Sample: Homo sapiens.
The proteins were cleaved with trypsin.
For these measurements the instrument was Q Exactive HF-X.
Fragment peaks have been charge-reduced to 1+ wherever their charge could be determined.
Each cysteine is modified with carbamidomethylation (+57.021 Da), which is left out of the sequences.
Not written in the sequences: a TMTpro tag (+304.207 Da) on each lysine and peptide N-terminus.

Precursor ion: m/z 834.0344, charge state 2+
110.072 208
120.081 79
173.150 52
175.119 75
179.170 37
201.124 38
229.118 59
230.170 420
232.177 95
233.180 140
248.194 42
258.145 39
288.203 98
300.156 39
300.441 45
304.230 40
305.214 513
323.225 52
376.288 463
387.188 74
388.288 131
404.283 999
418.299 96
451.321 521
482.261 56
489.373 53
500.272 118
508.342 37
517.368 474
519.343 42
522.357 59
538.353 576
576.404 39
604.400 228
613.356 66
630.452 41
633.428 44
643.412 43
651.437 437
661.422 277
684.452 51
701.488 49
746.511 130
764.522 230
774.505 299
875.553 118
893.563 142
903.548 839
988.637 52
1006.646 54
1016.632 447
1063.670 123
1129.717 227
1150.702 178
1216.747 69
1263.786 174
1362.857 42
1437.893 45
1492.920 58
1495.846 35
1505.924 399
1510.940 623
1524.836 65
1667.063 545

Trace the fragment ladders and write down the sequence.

For the precursor at m/z 834.0344 in charge state 2+, the neutral mass is 1666.054 Da.

For the y series, read from the C-terminus and start from water plus a proton (19.018):
y1 451.321: +432.303 = K(+304.21)
y2 538.353: +87.032 = S
y3 651.437: +113.084 = L/I
y4 764.522: +113.085 = L/I
y5 893.563: +129.041 = E
y6 1006.646: +113.083 = L/I
y7 1063.670: +57.024 = G
y8 1150.702: +87.032 = S
y9 1263.786: +113.084 = L/I
From the end of the y ladder to the whole peptide (MH+): 403.28 = V with the terminal +304.21

For the b series, read from the N-terminus and start from a proton (1.007):
b1 404.283: +403.276 = V with the terminal +304.21
b2 517.368: +113.085 = L/I
b3 604.400: +87.032 = S
b4 661.422: +57.022 = G
b5 774.505: +113.083 = L/I
b6 903.548: +129.043 = E
b7 1016.632: +113.084 = L/I
b8 1129.717: +113.085 = L/I
b9 1216.747: +87.030 = S
Subtracting water and the last b ion from MH+: 432.30 = K(+304.21)

Peptide: VLSGLEILSK | calculated mass: 1666.053 Da. The masses do not tell L from I, so that choice is not read from the ladders.

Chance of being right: 99%
Assignments: int(LS) = 201.124, int(LSG) = 258.145, int(GLE) = 300.156, cleaved tag = 305.214, a1 = 376.288, int(SGLE) = 387.188, b1 = 404.283, y1 = 451.321, a2 = 489.373, b2 = 517.368, y2 = 538.353, a3 = 576.404, b3 = 604.400, y3-H2O = 633.428, b4-H2O = 643.412, y3 = 651.437, b4 = 661.422, y4-H2O = 746.511, y4 = 764.522, b5 = 774.505, y5-H2O = 875.553, y5 = 893.563, b6 = 903.548, y6-H2O = 988.637, y6 = 1006.646, b7 = 1016.632, y7 = 1063.670, b8 = 1129.717, y8 = 1150.702, b9 = 1216.747, y9 = 1263.786, precursor = 1667.063